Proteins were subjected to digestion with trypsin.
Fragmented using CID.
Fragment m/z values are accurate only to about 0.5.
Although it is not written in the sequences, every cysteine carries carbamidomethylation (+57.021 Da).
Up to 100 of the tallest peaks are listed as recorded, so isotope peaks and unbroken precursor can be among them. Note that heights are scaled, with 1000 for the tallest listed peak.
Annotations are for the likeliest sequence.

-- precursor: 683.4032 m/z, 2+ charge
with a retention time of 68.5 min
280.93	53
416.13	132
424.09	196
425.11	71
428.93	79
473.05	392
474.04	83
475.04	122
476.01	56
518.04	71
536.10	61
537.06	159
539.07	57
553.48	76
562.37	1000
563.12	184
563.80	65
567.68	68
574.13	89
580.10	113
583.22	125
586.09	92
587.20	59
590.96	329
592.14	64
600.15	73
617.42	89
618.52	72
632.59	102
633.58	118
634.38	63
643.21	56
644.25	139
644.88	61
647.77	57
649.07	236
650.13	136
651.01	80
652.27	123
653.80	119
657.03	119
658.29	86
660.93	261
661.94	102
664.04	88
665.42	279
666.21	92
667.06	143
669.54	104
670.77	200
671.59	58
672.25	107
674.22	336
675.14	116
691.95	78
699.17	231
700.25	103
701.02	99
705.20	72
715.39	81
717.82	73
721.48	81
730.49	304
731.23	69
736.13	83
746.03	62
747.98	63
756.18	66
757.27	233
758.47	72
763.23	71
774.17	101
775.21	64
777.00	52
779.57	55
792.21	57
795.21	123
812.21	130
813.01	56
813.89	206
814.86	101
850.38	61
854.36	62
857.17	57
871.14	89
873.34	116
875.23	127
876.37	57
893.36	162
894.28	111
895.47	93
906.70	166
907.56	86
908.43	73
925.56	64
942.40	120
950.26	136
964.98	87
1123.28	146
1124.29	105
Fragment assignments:
y4: 416.13
y5: 473.05
y5 13C: 474.04
b5-H2O: 536.10
y11^2+: 562.37
y6: 586.09
b6-H2O: 649.07
b6: 667.06
parent-H2O^2+: 674.22
y7: 699.17
y7 13C: 700.25
y8-NH3: 795.21
y8: 812.21
y8 13C: 813.01
b8: 893.36
b8 13C: 894.28
b9: 950.26
y11: 1123.28
y11 13C: 1124.29
Sequence: EIPTLILIGPDGK (very high)
Calculated mass: 1364.7915 Da
Precursor error: +0.2 ppm
Cleavages seen: 6 of 12
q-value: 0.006